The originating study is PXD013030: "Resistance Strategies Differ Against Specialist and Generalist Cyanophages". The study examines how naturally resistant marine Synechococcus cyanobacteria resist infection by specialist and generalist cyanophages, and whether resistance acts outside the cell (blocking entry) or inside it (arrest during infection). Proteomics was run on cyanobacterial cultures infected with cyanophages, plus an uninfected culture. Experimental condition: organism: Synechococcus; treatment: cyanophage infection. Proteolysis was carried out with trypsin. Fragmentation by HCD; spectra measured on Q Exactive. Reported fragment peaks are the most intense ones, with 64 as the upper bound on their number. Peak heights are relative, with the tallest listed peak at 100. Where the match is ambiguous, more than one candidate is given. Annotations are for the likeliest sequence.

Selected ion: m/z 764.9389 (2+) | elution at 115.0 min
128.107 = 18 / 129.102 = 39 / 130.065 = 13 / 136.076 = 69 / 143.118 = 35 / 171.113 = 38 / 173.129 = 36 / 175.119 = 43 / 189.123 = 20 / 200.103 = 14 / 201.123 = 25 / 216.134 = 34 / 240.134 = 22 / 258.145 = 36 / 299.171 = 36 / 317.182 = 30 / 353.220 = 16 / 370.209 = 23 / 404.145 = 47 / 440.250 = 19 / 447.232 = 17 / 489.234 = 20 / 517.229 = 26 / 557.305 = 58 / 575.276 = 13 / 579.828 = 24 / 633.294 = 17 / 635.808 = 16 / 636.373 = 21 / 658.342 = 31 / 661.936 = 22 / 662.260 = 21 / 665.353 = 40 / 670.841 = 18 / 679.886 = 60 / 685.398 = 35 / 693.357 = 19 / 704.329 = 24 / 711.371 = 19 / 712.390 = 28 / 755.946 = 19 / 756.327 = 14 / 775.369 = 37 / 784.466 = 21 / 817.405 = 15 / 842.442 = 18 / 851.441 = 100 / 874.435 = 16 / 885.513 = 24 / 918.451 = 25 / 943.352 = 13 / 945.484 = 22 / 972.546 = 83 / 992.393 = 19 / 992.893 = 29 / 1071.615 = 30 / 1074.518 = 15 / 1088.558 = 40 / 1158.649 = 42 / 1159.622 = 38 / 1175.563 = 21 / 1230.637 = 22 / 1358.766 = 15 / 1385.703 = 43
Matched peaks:
679.886 y13++
557.305 y5
175.119 y1
1158.649 y11
171.113 b2
258.145 b3
685.398 y6
143.118 a2
1071.615 y10
885.513 y8
579.828 y11++
240.134 b3-H2O
784.466 y7
636.373 y12++
440.250 b5-H2O
353.220 b4-H2O
1358.766 y13
Putative peptide: AVSLSVSTVKPLGDR
Probability correct: 0.99
Other possibilities: none in contention
Monoisotopic mass: 1527.8621 Da | Precursor mass error: +0.8 ppm | Intensity explained: 29% | Cleavages seen: 9 of 14 | Residues the ladder does not order: A1-V2, V6-S7, P11-D14